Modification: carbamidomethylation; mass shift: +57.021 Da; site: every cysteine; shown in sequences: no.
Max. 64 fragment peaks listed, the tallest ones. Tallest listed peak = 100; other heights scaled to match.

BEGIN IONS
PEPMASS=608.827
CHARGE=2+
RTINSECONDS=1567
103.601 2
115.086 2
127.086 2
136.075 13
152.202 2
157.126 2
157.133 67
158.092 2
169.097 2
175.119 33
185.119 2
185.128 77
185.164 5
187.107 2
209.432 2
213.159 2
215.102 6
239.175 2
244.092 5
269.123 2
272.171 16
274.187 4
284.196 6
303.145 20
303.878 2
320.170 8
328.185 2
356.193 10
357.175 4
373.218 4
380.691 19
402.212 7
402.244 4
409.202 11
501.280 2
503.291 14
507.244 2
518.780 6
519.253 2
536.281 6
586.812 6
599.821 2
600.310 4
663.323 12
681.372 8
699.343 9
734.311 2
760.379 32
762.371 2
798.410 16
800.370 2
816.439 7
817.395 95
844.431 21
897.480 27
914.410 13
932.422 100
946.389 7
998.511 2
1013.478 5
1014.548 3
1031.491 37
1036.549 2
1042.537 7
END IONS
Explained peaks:
- 175.119: y1
- 373.218: y3
- 536.281: y4
- 699.343: y5
- 798.410: y6
- 897.480: y7
- 320.170: b2
- 681.372: b5
- 844.431: b6
- 1042.537: b8
- 158.092: y1-17
- 356.193: y3-17
- 519.253: y4-17
- 1036.549: y8-17
- 518.780: y8-17(2+)
- 303.145: b2-17
- 402.212: b3-17
- 501.280: b4-17
- 816.439: a6
- 599.821: prec-18(2+)
- 600.310: prec-17(2+)
- 136.075: imm Y
Matches:
- YRVVYYPTR, probability 99%
Modifications: none
Calculated mass: 1215.6400 Da
Share of listed intensity explained: 27%
Source protein: Collagen alpha-1(XIV) chain (COL14A1, Q05707)
Observed mass: 1215.639 Da
Probably mixed in: ALVDGPCTQVR (2+, m/z 608.31): b2 185.128, y2 274.187, b3 284.196, y3 402.244, y4 503.291, y5 663.323, y6 760.379, y7 817.395, y8 932.422, y9 1031.491

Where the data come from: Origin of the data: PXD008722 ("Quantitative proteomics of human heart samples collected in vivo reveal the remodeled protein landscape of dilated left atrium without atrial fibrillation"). Derived from Homo sapiens. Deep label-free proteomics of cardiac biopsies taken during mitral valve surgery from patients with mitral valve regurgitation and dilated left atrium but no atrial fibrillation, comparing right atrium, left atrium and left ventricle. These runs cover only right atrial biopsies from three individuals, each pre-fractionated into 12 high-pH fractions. Conditions of this sample: material: right atrium biopsy; clinical group: mitral valve regurgitation; fraction: 2. Protease: trypsin. How were the spectra acquired? On Q Exactive, using HCD.